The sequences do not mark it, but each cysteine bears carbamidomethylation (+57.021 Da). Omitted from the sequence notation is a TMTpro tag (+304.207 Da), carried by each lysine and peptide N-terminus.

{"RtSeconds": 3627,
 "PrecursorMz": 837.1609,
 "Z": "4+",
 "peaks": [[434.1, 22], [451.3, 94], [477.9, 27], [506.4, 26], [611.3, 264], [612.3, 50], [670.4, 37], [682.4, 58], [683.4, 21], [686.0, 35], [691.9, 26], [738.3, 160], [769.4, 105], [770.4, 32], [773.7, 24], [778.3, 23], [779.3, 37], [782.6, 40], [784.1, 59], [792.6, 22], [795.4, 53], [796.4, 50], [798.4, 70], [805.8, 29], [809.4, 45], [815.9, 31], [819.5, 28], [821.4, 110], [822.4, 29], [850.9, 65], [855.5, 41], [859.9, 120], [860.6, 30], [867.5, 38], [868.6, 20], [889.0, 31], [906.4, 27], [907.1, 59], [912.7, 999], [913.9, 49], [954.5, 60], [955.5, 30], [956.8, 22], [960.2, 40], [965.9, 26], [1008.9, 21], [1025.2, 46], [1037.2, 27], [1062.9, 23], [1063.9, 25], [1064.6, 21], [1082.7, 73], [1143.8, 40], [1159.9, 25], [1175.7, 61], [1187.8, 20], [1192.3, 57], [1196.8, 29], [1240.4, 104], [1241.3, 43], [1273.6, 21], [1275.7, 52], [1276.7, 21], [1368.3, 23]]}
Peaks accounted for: {"451.3": "y1", "611.3": "y2", "682.4": "y3", "867.5": "y5", "1037.2": "y13++", "798.4": "b5", "855.5": "b6", "954.5": "b7", "1273.6": "b10", "1082.7": "b16++", "1175.7": "b17++", "1240.4": "b18++", "1275.7": "b19++", "1368.3": "b21++", "912.7": "b21+++", "683.4": "y3 M+1", "868.6": "y5 M+1", "955.5": "b7 M+1"}
Candidate: GYDSAGVGFDGGNDKDWEANACK
Chance of being right: 99%
PTMs: only the fixed ones | Elemental formula: C126[13C]21H220N32[15N]6O48S | Calculated mass: 3344.6190 Da | Mass error: -1.3 ppm | Intensity explained: 51% | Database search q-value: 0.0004 | Protein: Glutamine--fructose-6-phosphate aminotransferase [isomerizing] 1 (GFPT1, Q06210) | Location: 34-56 | Observed mass: 3344.614 Da

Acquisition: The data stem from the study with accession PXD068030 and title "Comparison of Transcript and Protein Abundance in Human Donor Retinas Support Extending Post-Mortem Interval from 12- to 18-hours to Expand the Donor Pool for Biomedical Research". Sample species: Homo sapiens. Experimental condition: material: retina (macular punch inferior to fovea); mixed in multiplex: post-mortem interval 12 h and 18 h, 7 donors; fraction: high pH fraction 26% acetonitrile. The enzyme used for digestion was trypsin. Fragment spectra were generated by CID and measured on Orbitrap Eclipse. Fragment tolerance: 0.5 m/z.